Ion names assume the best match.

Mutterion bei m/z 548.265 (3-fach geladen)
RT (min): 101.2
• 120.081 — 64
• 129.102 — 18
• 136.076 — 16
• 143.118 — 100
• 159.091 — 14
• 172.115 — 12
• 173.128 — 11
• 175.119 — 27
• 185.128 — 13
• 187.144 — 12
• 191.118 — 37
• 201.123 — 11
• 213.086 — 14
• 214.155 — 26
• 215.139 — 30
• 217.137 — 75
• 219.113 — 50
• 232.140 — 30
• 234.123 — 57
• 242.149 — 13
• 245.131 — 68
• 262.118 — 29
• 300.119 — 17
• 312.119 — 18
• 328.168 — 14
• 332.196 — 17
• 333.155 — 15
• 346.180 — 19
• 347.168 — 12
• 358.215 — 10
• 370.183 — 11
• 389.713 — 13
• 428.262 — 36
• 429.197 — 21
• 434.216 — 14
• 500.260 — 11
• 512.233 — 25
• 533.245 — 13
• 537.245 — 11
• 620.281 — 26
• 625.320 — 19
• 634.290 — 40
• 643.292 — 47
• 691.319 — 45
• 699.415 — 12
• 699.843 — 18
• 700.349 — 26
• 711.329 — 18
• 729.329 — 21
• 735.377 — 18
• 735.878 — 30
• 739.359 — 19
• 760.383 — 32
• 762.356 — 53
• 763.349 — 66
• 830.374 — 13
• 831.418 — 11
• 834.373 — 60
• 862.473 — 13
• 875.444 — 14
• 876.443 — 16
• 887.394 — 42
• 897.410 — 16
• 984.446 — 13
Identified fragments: 175.119 y1, 500.260 y4, 729.329 y7, 830.374 y8, 887.394 y9, 537.245 y11^2, 643.292 y13^2, 429.197 y13^3, 245.131 b2, 358.215 b3, 634.290 y13-H2O^2, 691.319 y14-NH3^2, 217.137 a2, 300.119 PDS internal
Match: MLLPDSVGTGGDSHTR (very high)
Modifications: none
Elemental formula: C67H111N21O25S
Theoretical neutral mass: 1641.7781 Da
Explained intensity: 26%
Bond coverage: 8 of 15
Residues the ladder does not order: M1-L2, P4-D5, S6-V7, G10-D12, S13-T15
Probable second peptide in the scan: AFIAAADVC(cam)R (2+), giving 219.113 b2, 332.196 b3, 434.216 y3, 620.281 y5, 762.356 y7, 875.444 y8

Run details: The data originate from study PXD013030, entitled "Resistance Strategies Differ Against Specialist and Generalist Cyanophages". The sample: organism: Synechococcus; treatment: cyanophage infection. Proteolysis was carried out with trypsin. Recorded with HCD fragmentation (instrument: Q Exactive).